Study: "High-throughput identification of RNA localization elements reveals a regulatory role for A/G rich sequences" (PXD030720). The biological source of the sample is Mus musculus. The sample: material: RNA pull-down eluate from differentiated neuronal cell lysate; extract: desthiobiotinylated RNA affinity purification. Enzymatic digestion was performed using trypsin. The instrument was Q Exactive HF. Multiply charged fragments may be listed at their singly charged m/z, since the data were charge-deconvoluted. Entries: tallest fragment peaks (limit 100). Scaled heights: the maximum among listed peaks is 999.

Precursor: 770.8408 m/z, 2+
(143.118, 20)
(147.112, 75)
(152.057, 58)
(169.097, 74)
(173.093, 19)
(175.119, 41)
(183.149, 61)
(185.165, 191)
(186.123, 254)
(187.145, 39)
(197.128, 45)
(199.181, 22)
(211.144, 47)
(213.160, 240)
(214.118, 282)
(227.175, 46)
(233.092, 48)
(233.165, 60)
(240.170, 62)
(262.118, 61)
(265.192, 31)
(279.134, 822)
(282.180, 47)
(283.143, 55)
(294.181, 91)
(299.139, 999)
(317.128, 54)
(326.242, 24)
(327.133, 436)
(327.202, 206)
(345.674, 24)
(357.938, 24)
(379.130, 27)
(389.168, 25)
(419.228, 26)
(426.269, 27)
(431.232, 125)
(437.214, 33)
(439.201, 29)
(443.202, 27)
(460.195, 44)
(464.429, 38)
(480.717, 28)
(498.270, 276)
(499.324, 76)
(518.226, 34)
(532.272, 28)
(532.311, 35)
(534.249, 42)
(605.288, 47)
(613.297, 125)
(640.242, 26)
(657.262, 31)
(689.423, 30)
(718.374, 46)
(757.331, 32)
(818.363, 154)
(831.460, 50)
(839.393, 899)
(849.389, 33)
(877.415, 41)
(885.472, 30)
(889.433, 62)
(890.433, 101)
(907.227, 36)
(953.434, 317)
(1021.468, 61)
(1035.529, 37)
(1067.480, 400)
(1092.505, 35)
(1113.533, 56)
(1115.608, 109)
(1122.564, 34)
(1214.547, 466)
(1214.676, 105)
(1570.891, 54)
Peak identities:
| m/z | ion |
|---|---|
| 147.112 | y1 |
| 294.181 | y2 |
| 498.270 | y4 |
| 613.297 | y5 |
| 839.393 | y7 |
| 953.434 | y8 |
| 1067.480 | y9 |
| 1214.547 | y10 |
| 327.133 | b2 |
| 299.139 | a2 |
| 262.118 | internal FN |
Top candidate: YYFNNPEDGFFK (secure)
Mods: none; Molecular formula: C75H93N15O21; Monoisotopic mass: 1539.6670 Da; Precursor error: +0.0 ppm; Share of listed intensity explained: 47%; Bond coverage: 8 of 11; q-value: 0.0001; Source protein: ER membrane protein complex subunit 3 (Emc3, Q99KI3); Protein's organism: Mus musculus